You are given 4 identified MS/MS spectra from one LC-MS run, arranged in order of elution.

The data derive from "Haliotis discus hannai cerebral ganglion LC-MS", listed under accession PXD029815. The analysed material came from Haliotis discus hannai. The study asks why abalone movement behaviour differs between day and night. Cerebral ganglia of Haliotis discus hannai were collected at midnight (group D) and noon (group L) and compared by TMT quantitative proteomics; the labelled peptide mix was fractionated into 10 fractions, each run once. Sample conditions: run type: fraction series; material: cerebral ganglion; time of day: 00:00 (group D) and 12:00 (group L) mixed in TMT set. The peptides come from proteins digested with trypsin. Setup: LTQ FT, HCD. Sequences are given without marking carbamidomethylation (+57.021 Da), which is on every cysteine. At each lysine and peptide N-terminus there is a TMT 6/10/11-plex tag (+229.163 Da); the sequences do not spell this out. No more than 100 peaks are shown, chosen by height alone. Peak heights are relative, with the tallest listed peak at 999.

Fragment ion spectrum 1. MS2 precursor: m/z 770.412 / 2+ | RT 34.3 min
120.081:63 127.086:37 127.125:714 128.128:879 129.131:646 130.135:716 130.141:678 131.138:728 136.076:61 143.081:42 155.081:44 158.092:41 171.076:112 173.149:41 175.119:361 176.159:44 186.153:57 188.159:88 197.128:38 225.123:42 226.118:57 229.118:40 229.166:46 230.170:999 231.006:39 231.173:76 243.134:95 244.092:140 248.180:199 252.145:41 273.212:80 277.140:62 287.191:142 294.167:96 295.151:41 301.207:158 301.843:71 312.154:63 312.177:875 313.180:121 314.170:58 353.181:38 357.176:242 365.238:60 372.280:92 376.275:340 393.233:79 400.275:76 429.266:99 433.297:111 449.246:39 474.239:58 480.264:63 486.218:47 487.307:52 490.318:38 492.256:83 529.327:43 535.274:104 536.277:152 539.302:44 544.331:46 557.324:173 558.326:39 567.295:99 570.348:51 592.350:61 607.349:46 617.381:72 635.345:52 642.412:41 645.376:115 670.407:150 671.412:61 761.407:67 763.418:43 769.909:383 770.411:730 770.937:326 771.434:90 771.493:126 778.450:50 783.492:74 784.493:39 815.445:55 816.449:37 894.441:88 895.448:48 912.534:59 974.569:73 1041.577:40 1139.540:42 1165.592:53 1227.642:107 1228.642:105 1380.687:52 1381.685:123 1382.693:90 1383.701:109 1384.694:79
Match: AQQLIEEADHR with an M+1 precursor (very high)
Matched intensity: 63%
Peaks accounted for:
175.119  y(1)
312.177  y(2)
301.207  b(1)
429.266  b(2)
557.324  b(3)
670.407  b(4)
783.492  b(5)
912.534  b(6)
1041.577  b(7)
1227.642  b(9)
158.092  y(1)-17
294.167  y(2)-18
295.151  y(2)-17
273.212  a(1)
529.327  a(3)
642.412  a(4)
769.909  precursor^2
230.170  cleaved tag
127.125  tag reporter
128.128  tag reporter
129.131  tag reporter
130.135  tag reporter
130.141  tag reporter
131.138  tag reporter
231.173  cleaved tag 13C
313.180  y(2) 13C
558.326  b(3) 13C
671.412  b(4) 13C
770.411  precursor^2 13C
784.493  b(5) 13C
1228.642  b(9) 13C

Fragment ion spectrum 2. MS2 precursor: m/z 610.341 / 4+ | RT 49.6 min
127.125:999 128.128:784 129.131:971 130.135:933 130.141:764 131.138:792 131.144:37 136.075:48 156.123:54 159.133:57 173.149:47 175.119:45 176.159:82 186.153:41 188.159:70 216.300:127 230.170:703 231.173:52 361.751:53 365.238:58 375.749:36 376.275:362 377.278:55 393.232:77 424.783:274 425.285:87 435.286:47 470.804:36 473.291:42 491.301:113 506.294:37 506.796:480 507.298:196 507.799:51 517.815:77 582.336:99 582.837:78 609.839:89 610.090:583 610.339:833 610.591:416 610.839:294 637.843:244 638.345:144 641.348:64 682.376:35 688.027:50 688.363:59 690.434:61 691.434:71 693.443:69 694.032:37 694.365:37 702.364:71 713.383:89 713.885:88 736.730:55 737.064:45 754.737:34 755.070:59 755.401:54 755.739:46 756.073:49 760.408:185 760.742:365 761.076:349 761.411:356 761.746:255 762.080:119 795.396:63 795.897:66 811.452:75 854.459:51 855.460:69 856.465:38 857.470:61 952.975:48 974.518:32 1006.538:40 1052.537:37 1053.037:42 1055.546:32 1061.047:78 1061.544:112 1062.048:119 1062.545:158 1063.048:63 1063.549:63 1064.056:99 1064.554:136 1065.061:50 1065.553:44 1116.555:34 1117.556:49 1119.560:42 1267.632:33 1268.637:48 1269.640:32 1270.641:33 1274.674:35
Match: YKFDFDEADKDK with an M+1 precursor (very high)
Matched intensity: 70%
Peaks accounted for:
376.275  y(1)
491.301  y(2)
424.783  y(3)^2
517.815  y(5)^2
582.336  y(6)^2
713.383  y(8)^2
682.376  y(11)^3
393.232  b(1)
375.749  b(2)^2
506.796  b(4)^2
1274.674  b(6)
637.843  b(6)^2
702.364  b(7)^2
795.396  b(9)^2
688.027  b(11)^3
473.291  y(2)-18
365.238  a(1)
610.090  precursor^4
136.075  Imm-Y
230.170  cleaved tag
127.125  tag reporter
128.128  tag reporter
129.131  tag reporter
130.135  tag reporter
130.141  tag reporter
131.138  tag reporter
131.144  tag reporter
231.173  cleaved tag 13C
377.278  y(1) 13C
425.285  y(3)^2 13C
507.298  b(4)^2 13C
507.799  b(4)^2 13C2
582.837  y(6)^2 13C
610.339  precursor^4 13C
610.591  precursor^4 13C2
610.839  precursor^4 13C3
638.345  b(6)^2 13C
688.363  b(11)^3 13C
713.885  y(8)^2 13C
795.897  b(9)^2 13C

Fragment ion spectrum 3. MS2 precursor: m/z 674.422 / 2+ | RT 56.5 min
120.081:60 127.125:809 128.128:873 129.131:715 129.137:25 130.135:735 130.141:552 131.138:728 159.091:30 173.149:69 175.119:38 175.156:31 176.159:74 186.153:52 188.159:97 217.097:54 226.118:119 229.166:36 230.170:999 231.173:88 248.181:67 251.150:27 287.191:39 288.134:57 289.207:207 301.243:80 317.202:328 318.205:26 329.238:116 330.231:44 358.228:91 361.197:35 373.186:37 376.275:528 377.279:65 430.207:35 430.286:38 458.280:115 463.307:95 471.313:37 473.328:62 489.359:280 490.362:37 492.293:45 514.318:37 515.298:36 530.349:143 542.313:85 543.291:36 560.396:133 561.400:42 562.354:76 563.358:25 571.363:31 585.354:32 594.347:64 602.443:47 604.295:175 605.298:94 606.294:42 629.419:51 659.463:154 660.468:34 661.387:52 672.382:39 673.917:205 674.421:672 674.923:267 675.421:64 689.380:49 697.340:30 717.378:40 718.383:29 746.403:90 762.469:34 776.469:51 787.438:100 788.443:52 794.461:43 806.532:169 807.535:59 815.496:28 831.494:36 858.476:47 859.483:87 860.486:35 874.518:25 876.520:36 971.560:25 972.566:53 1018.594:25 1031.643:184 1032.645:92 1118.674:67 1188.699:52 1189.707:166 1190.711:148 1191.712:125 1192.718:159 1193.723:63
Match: VEITDALK with an M+1 precursor (very high)
Matched intensity: 64%
Peaks accounted for:
376.275  y(1)
489.359  y(2)
560.396  y(3)
776.469  y(5)
1018.594  y(7)
329.238  b(1)
458.280  b(2)
571.363  b(3)
787.438  b(5)
858.476  b(6)
971.560  b(7)
301.243  a(1)
430.286  a(2)
673.917  precursor^2
230.170  cleaved tag
127.125  tag reporter
128.128  tag reporter
129.131  tag reporter
129.137  tag reporter
130.135  tag reporter
130.141  tag reporter
131.138  tag reporter
231.173  cleaved tag 13C
377.279  y(1) 13C
490.362  y(2) 13C
561.400  y(3) 13C
674.421  precursor^2 13C
674.923  precursor^2 13C2
675.421  precursor^2 13C3
788.443  b(5) 13C
859.483  b(6) 13C
860.486  b(6) 13C2
972.566  b(7) 13C

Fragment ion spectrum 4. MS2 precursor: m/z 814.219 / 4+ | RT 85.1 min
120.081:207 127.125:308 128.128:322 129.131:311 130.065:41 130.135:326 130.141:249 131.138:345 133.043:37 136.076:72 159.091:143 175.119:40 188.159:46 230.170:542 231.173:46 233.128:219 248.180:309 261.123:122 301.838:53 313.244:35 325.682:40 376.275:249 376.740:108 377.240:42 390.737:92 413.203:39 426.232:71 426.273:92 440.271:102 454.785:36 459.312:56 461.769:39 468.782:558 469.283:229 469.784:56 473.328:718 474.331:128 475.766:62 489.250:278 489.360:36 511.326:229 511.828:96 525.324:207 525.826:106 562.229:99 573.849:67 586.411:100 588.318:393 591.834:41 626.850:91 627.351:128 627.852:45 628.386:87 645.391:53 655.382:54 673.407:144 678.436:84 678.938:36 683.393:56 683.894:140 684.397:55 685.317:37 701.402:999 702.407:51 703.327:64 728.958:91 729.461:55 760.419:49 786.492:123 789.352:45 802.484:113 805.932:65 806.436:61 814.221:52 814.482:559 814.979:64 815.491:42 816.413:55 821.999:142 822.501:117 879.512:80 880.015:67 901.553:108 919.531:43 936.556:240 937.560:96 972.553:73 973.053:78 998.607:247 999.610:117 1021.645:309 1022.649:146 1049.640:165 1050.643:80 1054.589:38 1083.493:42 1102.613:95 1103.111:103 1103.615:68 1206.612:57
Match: RHGSLVGIPYWDWTKPVSELPK with an M+1 precursor (very high)
Matched intensity: 60%
Peaks accounted for:
376.275  y(1)
473.328  y(2)
586.411  y(3)
802.484  y(5)
901.553  y(6)
998.607  y(7)
678.436  y(8)^2
728.958  y(9)^2
821.999  y(10)^2
879.512  y(11)^2
972.553  y(12)^2
1102.613  y(14)^2
390.737  b(5)^2
440.271  b(6)^2
936.556  b(7)
468.782  b(7)^2
1049.640  b(8)
525.324  b(8)^2
573.849  b(9)^2
655.382  b(10)^2
805.932  b(12)^2
325.682  b(4)-17^2
919.531  b(7)-17
1021.645  a(8)
413.203  PVSE internal
562.229  PYWD internal
645.391  WTK internal
760.419  DWTK internal
136.076  Imm-Y
159.091  Imm-W
230.170  cleaved tag
127.125  tag reporter
128.128  tag reporter
129.131  tag reporter
130.135  tag reporter
130.141  tag reporter
131.138  tag reporter
231.173  cleaved tag 13C
469.283  b(7)^2 13C
469.784  b(7)^2 13C2
474.331  y(2) 13C
525.826  b(8)^2 13C
678.938  y(8)^2 13C
729.461  y(9)^2 13C
806.436  b(12)^2 13C
822.501  y(10)^2 13C
880.015  y(11)^2 13C
937.560  b(7) 13C
973.053  y(12)^2 13C
999.610  y(7) 13C
1022.649  a(8) 13C
1050.643  b(8) 13C
1103.111  y(14)^2 13C
1103.615  y(14)^2 13C2